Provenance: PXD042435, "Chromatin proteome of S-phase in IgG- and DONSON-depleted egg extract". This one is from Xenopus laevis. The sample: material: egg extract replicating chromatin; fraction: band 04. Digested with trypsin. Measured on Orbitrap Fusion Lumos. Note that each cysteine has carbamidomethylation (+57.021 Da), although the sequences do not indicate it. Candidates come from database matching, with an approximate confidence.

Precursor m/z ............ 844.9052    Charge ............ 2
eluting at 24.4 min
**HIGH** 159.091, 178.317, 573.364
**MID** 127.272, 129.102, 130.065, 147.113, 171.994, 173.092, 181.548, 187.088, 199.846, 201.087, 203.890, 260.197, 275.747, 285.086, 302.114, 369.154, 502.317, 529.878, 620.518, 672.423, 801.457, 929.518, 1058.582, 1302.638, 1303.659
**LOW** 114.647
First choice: EAWDEEQEVAELLK (prob. 99%)
Mods: none | Calculated mass: 1687.7941 Da | Share of listed intensity explained: 64% | Bonds covered: 10 of 13 | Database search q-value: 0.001 | Precursor neutral mass: 1687.796 Da | Residues whose order the peaks leave open: E1-A2, D4-E5, E11-L12
Peak labels: y1-H2O at 129.10 | y1 at 147.11 | immonium W at 159.09 | a2 at 173.09 | b2 at 201.09 | y2 at 260.20 | internal WD at 302.11 | b3-H2O at 369.15 | y4 at 502.32 | y5 at 573.36 | y6 at 672.42 | y7 at 801.46 | y8 at 929.52 | y9 at 1058.58 | y11 at 1302.64